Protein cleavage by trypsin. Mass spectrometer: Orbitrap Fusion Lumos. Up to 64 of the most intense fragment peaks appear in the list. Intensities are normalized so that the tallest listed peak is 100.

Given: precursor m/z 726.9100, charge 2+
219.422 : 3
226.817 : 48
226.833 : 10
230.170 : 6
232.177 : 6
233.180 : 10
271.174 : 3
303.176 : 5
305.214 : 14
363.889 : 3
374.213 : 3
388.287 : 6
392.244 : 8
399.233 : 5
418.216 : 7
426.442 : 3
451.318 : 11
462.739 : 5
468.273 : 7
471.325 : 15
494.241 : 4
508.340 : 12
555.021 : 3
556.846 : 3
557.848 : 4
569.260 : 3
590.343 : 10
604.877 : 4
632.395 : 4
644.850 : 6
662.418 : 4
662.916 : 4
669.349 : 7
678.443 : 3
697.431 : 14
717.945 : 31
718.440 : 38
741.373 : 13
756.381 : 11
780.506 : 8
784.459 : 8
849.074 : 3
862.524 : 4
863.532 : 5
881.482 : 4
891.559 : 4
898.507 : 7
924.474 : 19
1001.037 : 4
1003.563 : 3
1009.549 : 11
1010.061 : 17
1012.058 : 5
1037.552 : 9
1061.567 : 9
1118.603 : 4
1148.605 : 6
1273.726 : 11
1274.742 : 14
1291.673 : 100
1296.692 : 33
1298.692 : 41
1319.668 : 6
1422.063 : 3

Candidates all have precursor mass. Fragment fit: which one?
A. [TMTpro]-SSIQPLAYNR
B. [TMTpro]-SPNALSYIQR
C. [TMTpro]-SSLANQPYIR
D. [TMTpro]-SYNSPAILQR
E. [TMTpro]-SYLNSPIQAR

(D)
The b and y ion matches total 2 for A, 4 for B, 2 for C, 10 for D and 4 for E.

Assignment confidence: near certain, 99%
Ion assignments: {"y2": 303.176, "y6": 697.431, "y7": 784.459, "y8": 898.507, "y9": 1061.567, "b1": 392.244, "b3": 669.349, "b4": 756.381, "b6": 924.474, "b7": 1037.552, "y3-NH3": 399.233, "y8-NH3": 881.482, "tag ion": 305.214}